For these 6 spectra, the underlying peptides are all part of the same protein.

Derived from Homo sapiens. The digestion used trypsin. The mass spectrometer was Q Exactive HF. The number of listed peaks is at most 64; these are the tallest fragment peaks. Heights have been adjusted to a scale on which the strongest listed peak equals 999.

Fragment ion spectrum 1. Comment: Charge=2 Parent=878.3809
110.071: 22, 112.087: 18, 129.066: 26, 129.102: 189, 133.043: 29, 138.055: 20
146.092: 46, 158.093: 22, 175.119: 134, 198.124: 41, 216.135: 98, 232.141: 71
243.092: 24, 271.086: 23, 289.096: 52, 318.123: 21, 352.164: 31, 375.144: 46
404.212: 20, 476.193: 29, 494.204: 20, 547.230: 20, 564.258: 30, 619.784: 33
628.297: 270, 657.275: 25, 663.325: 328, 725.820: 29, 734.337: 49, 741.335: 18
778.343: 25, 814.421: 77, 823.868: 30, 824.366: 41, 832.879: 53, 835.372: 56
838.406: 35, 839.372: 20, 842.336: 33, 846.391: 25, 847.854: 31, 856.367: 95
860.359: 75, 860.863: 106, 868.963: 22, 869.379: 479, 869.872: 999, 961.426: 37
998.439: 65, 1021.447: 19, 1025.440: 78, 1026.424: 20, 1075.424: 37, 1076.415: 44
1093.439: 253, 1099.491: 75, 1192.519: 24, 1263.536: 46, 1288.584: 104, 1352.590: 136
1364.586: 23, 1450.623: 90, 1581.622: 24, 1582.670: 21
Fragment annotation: 175.119 (y1) | 564.258 (y5) | 663.325 (y6) | 778.343 (y7) | 835.372 (y8) | 998.439 (y9) | 1099.491 (y10) | 628.297 (y11^2) | 734.337 (y13^2) | 289.096 (b2) | 657.275 (b5) | 1093.439 (b9) | 547.230 (b9^2) | 1192.519 (b10) | 1263.536 (b11) | 1364.586 (b12) | 1581.622 (b14) | 158.093 (y1-NH3) | 318.123 (y2-NH3) | 375.144 (y3-NH3) | 476.193 (y4-NH3) | 619.784 (y11-NH3^2) | 1352.590 (y12-H2O) | 1450.623 (y13-NH3) | 725.820 (y13-NH3^2) | 271.086 (b2-H2O) | 1075.424 (b9-H2O) | 1076.415 (b9-NH3) | 869.379 (precursor-H2O^2) | 869.872 (precursor-NH3^2) | 112.087 (imm R-NH3) | 133.043 (imm C(cam))
ID: QC(+57.02)PDRTYGDVATGC(+57.02)R
ID confidence: very strong, 99%

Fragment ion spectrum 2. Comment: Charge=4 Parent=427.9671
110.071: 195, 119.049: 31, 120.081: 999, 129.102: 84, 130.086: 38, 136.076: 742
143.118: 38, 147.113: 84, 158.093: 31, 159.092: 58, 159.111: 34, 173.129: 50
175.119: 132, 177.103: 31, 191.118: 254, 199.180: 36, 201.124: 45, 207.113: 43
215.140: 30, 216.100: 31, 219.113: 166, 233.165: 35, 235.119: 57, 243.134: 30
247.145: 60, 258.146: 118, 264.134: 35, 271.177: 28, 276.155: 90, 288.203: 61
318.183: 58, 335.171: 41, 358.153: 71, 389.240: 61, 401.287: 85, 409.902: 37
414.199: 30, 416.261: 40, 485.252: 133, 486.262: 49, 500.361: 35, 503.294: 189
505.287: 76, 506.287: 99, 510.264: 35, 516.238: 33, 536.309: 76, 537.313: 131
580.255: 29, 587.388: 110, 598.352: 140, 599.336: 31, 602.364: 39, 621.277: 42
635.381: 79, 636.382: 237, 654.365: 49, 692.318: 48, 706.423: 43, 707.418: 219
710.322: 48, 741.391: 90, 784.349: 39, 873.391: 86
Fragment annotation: 175.119 (y1) | 288.203 (y2) | 416.261 (y3) | 503.294 (y4) | 602.364 (y5) | 358.153 (b3) | 710.322 (b7) | 873.391 (b8) | 158.093 (y1-NH3) | 271.177 (y2-NH3) | 486.262 (y4-NH3) | 621.277 (b6-H2O) | 692.318 (b7-H2O) | 258.146 (internal AVS) | 110.071 (imm H) | 136.076 (imm Y)
ID: GYHPPSAYYAVSQLR
ID confidence: very strong, 99%

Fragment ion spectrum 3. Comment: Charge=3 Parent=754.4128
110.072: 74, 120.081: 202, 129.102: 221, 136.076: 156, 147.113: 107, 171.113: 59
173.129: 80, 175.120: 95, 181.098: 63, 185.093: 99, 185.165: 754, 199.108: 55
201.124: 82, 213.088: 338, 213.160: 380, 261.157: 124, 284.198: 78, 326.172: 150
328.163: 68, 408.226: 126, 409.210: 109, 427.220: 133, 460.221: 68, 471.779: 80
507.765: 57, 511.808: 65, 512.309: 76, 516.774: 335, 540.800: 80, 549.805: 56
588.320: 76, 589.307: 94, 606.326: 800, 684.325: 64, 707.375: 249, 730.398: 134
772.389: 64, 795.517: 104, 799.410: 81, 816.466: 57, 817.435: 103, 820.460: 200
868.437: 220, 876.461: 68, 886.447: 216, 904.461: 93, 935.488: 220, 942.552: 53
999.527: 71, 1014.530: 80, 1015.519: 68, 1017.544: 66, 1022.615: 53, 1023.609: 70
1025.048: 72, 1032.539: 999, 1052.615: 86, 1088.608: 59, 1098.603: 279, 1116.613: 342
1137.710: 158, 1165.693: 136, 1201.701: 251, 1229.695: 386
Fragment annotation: 147.113 (y1) | 261.157 (y2) | 408.226 (y3) | 606.326 (y5) | 707.375 (y6) | 820.460 (y7) | 935.488 (y8) | 1032.539 (y9) | 516.774 (y9^2) | 1025.048 (y18^2) | 213.160 (b2) | 284.198 (b3) | 795.517 (b7) | 942.552 (b8) | 471.779 (b8^2) | 1116.613 (b10) | 1229.695 (b11) | 129.102 (y1-H2O) | 588.320 (y5-H2O) | 1014.530 (y9-H2O) | 1015.519 (y9-NH3) | 507.765 (y9-H2O^2) | 1052.615 (b10-CH4SO) | 1098.603 (b10-H2O) | 549.805 (b10-H2O^2) | 1165.693 (b11-CH4SO) | 185.165 (a2) | 1201.701 (a11) | 171.113 (internal VA) | 173.129 (internal SL-CO) | 181.098 (internal TP-H2O) | 185.093 (internal PD-CO) | 199.108 (internal TP) | 201.124 (internal SL) | 213.088 (internal PD) | 326.172 (internal LPD) | 427.220 (internal PDLT) | 460.221 (internal PTFN) | 120.081 (imm F)
ID: LVALRLEM(+15.99)SSLPDLTPTFNK
ID confidence: very strong, 99%

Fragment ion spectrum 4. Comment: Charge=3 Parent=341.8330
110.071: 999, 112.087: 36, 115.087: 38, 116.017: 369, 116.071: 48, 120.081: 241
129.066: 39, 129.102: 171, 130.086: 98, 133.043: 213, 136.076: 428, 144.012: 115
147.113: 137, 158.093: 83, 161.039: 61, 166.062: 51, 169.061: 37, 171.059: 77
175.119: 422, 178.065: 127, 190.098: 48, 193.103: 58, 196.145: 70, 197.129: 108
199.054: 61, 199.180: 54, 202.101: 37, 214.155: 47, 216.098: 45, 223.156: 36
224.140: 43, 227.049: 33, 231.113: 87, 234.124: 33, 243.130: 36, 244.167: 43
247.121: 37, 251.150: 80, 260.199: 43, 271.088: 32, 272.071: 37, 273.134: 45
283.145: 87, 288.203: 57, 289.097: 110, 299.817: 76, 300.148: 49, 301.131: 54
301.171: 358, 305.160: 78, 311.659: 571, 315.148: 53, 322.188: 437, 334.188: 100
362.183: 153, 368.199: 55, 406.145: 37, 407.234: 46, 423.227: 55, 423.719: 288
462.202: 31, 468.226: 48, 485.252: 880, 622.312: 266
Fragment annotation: 175.119 (y1) | 322.188 (y2) | 485.252 (y3) | 243.130 (y3^2) | 622.312 (y4) | 311.659 (y4^2) | 368.199 (y5^2) | 289.097 (b2) | 158.093 (y1-NH3) | 305.160 (y2-NH3) | 468.226 (y3-NH3) | 423.719 (y6-NH3^2) | 271.088 (b2-H2O) | 272.071 (b2-NH3) | 133.043 (a1) | 223.156 (internal LH-CO) | 251.150 (internal LH) | 273.134 (internal HY-CO) | 301.131 (internal HY) | 110.071 (imm H) | 112.087 (imm R-NH3) | 120.081 (imm F) | 136.076 (imm Y)
ID: C(+57.02)QLHYFR
ID confidence: very strong, 99%

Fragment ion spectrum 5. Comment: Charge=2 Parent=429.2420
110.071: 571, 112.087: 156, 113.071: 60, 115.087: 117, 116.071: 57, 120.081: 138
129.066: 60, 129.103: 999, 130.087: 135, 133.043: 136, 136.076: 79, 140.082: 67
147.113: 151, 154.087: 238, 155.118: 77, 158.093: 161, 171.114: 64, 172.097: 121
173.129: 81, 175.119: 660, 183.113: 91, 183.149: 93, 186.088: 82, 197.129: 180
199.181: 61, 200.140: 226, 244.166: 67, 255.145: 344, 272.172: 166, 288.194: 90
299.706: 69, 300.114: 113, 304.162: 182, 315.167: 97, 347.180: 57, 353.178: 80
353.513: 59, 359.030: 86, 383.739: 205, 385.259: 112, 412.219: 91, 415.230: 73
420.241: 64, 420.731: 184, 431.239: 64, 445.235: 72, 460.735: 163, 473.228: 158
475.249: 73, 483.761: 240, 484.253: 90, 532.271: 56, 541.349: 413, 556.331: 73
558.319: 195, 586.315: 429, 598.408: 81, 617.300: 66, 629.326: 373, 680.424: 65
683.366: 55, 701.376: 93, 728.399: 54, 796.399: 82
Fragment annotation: 175.119 (y1) | 272.172 (y2) | 385.259 (y3) | 541.349 (y5) | 473.228 (b4) | 586.315 (b5) | 683.366 (b6) | 158.093 (y1-NH3) | 255.145 (y2-NH3) | 680.424 (y6-NH3) | 300.114 (b2-NH3) | 133.043 (a1) | 445.235 (a4) | 558.319 (a5) | 420.241 (precursor-H2O^2) | 420.731 (precursor-NH3^2) | 112.087 (imm R-NH3)
ID: C(+57.02)RGVLPR
ID confidence: very strong, 98%

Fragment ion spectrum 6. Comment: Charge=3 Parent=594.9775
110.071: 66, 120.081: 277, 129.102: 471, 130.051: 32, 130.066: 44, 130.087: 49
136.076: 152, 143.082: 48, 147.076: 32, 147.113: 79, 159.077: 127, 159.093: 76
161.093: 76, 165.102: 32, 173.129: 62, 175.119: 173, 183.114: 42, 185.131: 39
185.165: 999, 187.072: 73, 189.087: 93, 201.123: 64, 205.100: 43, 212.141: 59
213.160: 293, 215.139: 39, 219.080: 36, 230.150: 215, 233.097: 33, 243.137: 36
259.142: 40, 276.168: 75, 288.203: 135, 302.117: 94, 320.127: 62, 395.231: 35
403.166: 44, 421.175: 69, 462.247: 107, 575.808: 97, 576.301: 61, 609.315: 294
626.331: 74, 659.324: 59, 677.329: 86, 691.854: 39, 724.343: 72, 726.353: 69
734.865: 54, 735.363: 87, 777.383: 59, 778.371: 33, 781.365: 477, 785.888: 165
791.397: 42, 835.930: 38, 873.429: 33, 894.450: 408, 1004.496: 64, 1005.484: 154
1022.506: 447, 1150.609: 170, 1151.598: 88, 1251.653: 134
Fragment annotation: 175.119 (y1) | 276.168 (y2) | 462.247 (y3) | 609.315 (y4) | 724.343 (y5) | 781.365 (y6) | 894.450 (y7) | 1022.506 (y8) | 1150.609 (y9) | 575.808 (y9^2) | 1251.653 (y10) | 626.331 (y10^2) | 691.854 (y11^2) | 735.363 (y12^2) | 785.888 (y13^2) | 213.160 (b2) | 259.142 (y2-NH3) | 1004.496 (y8-H2O) | 1005.484 (y8-NH3) | 726.353 (y12-H2O^2) | 777.383 (y13-NH3^2) | 185.165 (a2) | 161.093 (internal TS-CO) | 173.129 (internal VT-CO) | 183.114 (internal VT-H2O) | 189.087 (internal TS) | 201.123 (internal VT) | 205.100 (internal MT-CO) | 212.141 (internal TK-H2O) | 219.080 (internal SM) | 230.150 (internal TK) | 233.097 (internal MT) | 302.117 (internal TSM-H2O) | 320.127 (internal TSM) | 421.175 (internal TSMT) | 120.081 (imm F) | 159.093 (imm W)
ID: LVTSMTKQLGDFWTR
ID confidence: very strong, 99%

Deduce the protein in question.
Laminin subunit beta-3 (LAMB3, Q13751).

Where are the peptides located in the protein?
GYHPPSAYYAVSQLR (231-245), CQLHYFR (358-364), QCPDRTYGDVATGCR (518-532), LVALRLEMSSLPDLTPTFNK (767-786), CRGVLPR (818-824), LVTSMTKQLGDFWTR (1028-1042).

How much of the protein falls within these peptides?
Coverage by residue: 79 of 1172 (7%).